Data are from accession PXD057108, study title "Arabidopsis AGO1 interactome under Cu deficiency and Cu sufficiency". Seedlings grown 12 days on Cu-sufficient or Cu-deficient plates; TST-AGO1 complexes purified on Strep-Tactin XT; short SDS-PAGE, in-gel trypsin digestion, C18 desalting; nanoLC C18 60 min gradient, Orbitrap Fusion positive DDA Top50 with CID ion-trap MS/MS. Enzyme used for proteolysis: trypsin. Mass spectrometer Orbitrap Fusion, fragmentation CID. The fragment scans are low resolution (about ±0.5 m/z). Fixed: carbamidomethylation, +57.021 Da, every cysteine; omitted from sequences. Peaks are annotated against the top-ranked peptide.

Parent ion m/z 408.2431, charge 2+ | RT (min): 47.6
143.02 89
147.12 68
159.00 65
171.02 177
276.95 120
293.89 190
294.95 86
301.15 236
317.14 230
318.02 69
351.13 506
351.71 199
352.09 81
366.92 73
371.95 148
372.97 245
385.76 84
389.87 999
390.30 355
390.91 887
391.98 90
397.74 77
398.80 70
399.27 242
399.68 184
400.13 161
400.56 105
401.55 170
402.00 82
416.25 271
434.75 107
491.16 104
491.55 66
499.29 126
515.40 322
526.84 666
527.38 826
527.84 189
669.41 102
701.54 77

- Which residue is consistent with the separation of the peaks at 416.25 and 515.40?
  The two peaks differ by 99.15; this matches valine (V), residue mass 99.07.

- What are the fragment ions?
  y1 at 147.12; y3 at 317.14; y4 at 416.25; y5 at 515.40; y6 at 701.54; y6++ at 351.13; b3 at 301.15; b5 at 499.29; b7 at 669.41; imm. W at 159.00

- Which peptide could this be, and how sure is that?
  GGWVVGLK
Probability: 99%

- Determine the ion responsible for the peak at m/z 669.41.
  At m/z 669.41: b7, corresponding to the first 7 residues (GGWVVGL), charge 1+.